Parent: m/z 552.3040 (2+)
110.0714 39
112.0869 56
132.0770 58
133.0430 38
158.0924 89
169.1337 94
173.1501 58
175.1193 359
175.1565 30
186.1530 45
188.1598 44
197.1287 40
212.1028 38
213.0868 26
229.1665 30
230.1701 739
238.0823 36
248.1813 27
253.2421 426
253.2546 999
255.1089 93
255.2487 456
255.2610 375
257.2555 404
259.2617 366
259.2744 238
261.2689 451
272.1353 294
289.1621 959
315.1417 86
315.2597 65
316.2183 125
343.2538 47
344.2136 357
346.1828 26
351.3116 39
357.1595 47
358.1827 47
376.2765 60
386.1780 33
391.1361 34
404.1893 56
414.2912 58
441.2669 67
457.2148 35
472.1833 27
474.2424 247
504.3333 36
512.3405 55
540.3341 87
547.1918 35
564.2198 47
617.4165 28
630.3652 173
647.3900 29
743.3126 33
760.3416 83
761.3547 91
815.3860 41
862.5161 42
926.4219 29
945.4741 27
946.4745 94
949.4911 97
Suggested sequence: (tmt)-IATDQGNR, probability 99%
Mods: a TMT 6/10/11-plex tag on the N-terminus
Mass error: +0.1 ppm
Matched intensity: 34%
Bonds covered: 6 of 7
Source protein: SWI/SNF-related matrix-associated actin-dependent regulator of chromatin subfamily A member 5 (MGAL_10B068114, A0A8B6BIV9)
Residues: 45-52
Species: Mytilus galloprovincialis
Neutral mass: 1102.593 Da
Order not shown by the fragments: T3-D4
Fragment annotation: [(175.12, "y1"), (289.16, "y2"), (346.18, "y3"), (474.24, "y4"), (761.35, "y7"), (343.25, "b1"), (414.29, "b2"), (630.37, "b4"), (158.09, "y1-NH3"), (272.14, "y2-NH3"), (457.21, "y4-NH3"), (315.26, "a1"), (112.09, "imm R-NH3"), (230.17, "tag ion")]

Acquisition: The sample under study is from Mytilus galloprovincialis. Recorded for this sample: material: oocytes; multiplexed conditions: seawater control, DMSO 1.5 M, ethylene glycol 1.5 M, each cryoprotectant with flash freezing or monitored slow freezing; fraction: 2. Enzyme: trypsin. MS/MS acquired on LTQ Orbitrap Elite.